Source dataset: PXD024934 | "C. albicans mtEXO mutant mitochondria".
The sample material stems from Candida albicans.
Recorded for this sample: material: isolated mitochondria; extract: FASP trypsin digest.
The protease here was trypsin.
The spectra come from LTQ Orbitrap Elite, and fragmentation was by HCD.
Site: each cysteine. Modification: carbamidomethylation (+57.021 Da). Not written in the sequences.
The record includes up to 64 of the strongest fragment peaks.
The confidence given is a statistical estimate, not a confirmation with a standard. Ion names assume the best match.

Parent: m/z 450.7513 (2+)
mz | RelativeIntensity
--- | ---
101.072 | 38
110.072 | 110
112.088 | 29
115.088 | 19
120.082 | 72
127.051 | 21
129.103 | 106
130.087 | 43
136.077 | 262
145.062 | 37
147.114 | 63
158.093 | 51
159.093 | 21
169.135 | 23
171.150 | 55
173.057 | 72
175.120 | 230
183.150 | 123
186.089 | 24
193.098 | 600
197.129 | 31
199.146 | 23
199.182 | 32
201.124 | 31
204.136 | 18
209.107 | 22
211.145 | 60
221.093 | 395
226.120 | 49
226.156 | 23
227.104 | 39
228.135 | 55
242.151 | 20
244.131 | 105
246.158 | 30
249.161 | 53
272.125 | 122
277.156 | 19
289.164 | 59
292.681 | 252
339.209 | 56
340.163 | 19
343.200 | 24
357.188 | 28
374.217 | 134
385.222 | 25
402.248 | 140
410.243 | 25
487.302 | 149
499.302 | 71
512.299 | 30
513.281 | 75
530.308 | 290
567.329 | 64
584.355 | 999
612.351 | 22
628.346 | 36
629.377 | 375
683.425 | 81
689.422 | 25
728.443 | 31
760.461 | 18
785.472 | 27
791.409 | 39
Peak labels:
y5 629.377
y4 530.308
y1 175.120
y3 402.248
b3 272.125
a3 244.131
y4-NH3 513.281
b2 173.057
y2 289.164
y1-NH3 158.093
imm(Q) 101.072
a2 145.062
y6 728.443
y4-H2O 512.299
imm(R-NH3) 112.088
y7 785.472
y3-NH3 385.222
y5-NH3 612.351
Suggested sequence: N[Deamidated]GVVQLNR [confident, 99%]
Monoisotopic mass: 899.4825 Da
Error: +6.2 ppm
Bonds covered: 7 of 7
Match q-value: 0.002
Neutral mass: 899.488 Da